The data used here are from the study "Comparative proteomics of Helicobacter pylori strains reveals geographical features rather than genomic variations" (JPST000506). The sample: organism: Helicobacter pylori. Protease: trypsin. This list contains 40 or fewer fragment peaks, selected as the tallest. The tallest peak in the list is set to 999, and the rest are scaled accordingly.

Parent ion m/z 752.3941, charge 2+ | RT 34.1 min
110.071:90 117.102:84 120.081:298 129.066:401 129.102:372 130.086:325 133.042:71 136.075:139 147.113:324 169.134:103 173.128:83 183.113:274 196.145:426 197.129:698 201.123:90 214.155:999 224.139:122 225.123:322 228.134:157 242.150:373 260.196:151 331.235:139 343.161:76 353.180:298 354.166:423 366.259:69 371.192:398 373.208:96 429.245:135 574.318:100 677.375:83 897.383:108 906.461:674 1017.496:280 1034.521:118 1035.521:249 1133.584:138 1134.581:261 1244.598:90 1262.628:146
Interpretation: QIEVQGQFNEALK (0.99)
Mods: none | Elemental formula: C66H106N18O22 | Calculated mass: 1502.7729 Da | Intensity explained: 64% | Bonds covered: 8 of 12 | Precursor neutral mass: 1502.774 Da | Order not shown by the fragments: Q1-I2, G6-F8, N9-E10
Annotation: 214.155 a2 | 906.461 y8 | 354.166 b3-17 | 371.192 b3 | 242.150 b2 | 129.102 y1-18 | 130.086 y1-17 | 147.113 y1 | 225.123 b2-17 | 120.081 Imm-F | 353.180 b3-18 | 1017.496 y9-17 | 228.134 int. VQ | 260.196 y2 | 1262.628 y11 | 331.235 y3 | 1133.584 y10 | 224.139 b2-18 | 1034.521 y9 | 574.318 y5 | 1244.598 b11